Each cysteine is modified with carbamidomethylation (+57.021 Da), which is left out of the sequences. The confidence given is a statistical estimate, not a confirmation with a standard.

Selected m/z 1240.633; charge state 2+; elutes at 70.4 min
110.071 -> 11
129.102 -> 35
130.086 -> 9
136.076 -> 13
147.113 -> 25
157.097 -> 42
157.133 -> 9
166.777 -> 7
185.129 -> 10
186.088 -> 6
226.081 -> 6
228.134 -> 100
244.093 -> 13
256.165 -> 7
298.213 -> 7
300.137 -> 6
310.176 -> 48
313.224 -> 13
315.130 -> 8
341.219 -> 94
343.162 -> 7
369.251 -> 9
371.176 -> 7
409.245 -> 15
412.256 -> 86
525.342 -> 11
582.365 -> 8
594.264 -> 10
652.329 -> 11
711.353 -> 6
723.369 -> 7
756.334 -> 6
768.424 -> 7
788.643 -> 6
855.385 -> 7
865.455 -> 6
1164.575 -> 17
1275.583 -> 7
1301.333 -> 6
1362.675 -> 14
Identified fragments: 147.113 -> y1 +K | 310.176 -> y2 +Y | 409.245 -> y3 +V | 652.329 -> y5 +NE | 723.369 -> y6 +A | 1164.575 -> y11 | 1362.675 -> y13 +PT | 157.097 -> b1 +[Carbamyl]-L | 228.134 -> b2 +A | 341.219 -> b3 +I | 412.256 -> b4 +A | 525.342 -> b5 +L | 582.365 -> b6 +G | 768.424 -> b8 +DA | 130.086 -> y1-NH3 | 129.102 -> a1 | 313.224 -> a3 | 157.133 -> internal AI-CO | 185.129 -> internal AI | 186.088 -> internal AN | 226.081 -> internal NE-H2O | 244.093 -> internal NE | 256.165 -> internal AIA | 298.213 -> internal IAL | 300.137 -> internal PMA | 315.130 -> internal ANE | 343.162 -> internal NEV | 369.251 -> internal AIAL | 371.176 -> internal PMAA | 110.071 -> immonium H | 136.076 -> immonium Y
Peptide call: [Carbamyl]-LAIALGDAVNHPTPMAAAANEVYK (prob. 0.99)
Modified residues: carbamylation on the N-terminus | Monoisotopic mass: 2479.2529 Da | Intensity explained: 91% | Cleavages seen: 14 of 23

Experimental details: The material is from Homo sapiens. The sample: clinical group: histologically normal; time: adult; material: CD4+ T cells; extract: basic reversed-phase peptide fractionation; method: basic reversed-phase fractionation, LTQ Orbitrap Velos; fraction: 14. Digestion was done with trypsin. Frag. method: HCD.